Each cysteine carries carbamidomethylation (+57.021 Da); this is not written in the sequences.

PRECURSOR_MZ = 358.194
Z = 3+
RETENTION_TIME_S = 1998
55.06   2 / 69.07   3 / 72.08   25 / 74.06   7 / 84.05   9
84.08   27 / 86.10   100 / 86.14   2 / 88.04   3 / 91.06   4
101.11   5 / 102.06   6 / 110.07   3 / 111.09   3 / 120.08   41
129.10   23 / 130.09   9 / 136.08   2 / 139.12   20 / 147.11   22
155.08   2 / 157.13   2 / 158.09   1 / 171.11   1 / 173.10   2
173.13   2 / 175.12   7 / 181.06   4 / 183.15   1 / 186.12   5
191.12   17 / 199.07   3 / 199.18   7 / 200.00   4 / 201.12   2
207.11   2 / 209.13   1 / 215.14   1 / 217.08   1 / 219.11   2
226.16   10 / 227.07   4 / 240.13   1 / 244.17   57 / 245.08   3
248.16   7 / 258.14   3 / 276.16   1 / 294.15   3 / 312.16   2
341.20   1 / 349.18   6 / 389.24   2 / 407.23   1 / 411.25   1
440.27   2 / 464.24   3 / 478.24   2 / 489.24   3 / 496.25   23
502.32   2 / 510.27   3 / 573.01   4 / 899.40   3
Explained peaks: {"y_1": 147.11, "y_1²⁺": 74.06, "y_2": 248.16, "y_4": 464.24, "b_4": 510.27, "y_1-H2O": 129.10, "y_1-NH3": 130.09, "a_1": 101.11, "imm(V)": 72.08, "imm(K-NH3)": 84.08, "imm(D)": 88.04, "imm(F)": 120.08}
Potential peptides:
1. KFSFVTDTK (0.95)
PTMs: none | Chemical formula: C50H77N11O15 | Calculated monoisotopic mass: 1071.5601 Da | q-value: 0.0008 | Measured neutral mass: 1071.560 Da

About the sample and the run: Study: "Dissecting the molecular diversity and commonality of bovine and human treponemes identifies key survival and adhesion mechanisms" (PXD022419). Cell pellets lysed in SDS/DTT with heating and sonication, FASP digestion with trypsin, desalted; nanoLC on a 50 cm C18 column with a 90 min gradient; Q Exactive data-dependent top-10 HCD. Sample details: organism: Treponema phagedenis; material: cell pellet. Proteolysis: trypsin. The measurements were made on Q Exactive.